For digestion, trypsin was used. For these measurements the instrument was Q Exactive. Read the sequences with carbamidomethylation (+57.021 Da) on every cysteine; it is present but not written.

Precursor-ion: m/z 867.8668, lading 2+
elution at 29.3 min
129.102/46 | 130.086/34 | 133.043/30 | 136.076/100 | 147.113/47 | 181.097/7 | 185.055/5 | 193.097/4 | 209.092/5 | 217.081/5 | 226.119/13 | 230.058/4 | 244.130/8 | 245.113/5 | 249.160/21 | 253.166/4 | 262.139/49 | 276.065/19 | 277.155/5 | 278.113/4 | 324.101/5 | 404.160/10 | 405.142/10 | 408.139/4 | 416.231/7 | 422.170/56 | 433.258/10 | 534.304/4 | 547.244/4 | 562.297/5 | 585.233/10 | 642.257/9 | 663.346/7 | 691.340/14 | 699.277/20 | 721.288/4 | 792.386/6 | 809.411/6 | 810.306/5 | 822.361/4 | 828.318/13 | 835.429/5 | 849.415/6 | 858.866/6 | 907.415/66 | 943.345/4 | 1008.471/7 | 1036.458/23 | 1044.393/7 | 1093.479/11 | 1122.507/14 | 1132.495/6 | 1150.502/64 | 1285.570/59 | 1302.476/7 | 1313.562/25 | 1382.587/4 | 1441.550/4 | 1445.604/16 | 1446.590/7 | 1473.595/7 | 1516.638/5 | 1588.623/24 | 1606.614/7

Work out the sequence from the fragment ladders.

Precursor: m/z 867.8668; charge: 2+; neutral mass: 1733.719 Da.

Start at 19.018 (water plus a proton) and follow the y series from the C-terminus:
y1 147.113: +128.095 = K
y2 262.139: +115.026 = D
y3 422.170: +160.031 = C(+57.02)
y4 585.233: +163.063 = Y
y5 642.257: +57.024 = G
y6 699.277: +57.020 = G
y7 828.318: +129.041 = E
y8 943.345: +115.027 = D
y9 1044.393: +101.048 = T
y11 1302.476: +258.083 = a gap consistent with E + E
MH+ - last y ion: 432.25 = an unread stretch

b series, read from the N-terminus, beginning at a proton (1.007):
b2 277.155: +276.148 = a gap (could be L/I + Y, in either order)
b3 433.258: +156.103 = R
b4 562.297: +129.039 = E
b5 691.340: +129.043 = E
b6 792.386: +101.046 = T
b7 907.415: +115.029 = D
b8 1036.458: +129.043 = E
b9 1093.479: +57.021 = G
b10 1150.502: +57.023 = G
b11 1313.562: +163.060 = Y
b12 1473.595: +160.033 = C(+57.02)
b13 1588.623: +115.028 = D
From the last b ion to the whole peptide (MH+, less water): 128.09 = K

That gives [gap 276.148]REETDEGGYCDK; these steps do not settle the rest.

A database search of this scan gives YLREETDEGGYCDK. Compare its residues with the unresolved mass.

Gap 276.148 -> YL (276.147)
The peptide's calculated mass is 1733.720 Da.

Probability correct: 0.99
Peak annotations:
147.113 y1
262.139 y2
422.170 y3
585.233 y4
642.257 y5
699.277 y6
828.318 y7
943.345 y8
1044.393 y9
1302.476 y11
277.155 b2
433.258 b3
562.297 b4
691.340 b5
792.386 b6
907.415 b7
1036.458 b8
1093.479 b9
547.244 b9^2
1150.502 b10
1313.562 b11
1473.595 b12
1588.623 b13
129.102 y1-H2O
130.086 y1-NH3
244.130 y2-H2O
245.113 y2-NH3
404.160 y3-H2O
405.142 y3-NH3
810.306 y7-H2O
1441.550 y12-NH3
416.231 b3-NH3
1132.495 b10-H2O
249.160 a2
534.304 a4
663.346 a5
1122.507 a10
1285.570 a11
1445.604 a12
858.866 parent-H2O^2
217.081 int TD
276.065 int CD
278.113 int GGY
324.101 int YC
133.043 imm(C(cam))
136.076 imm(Y)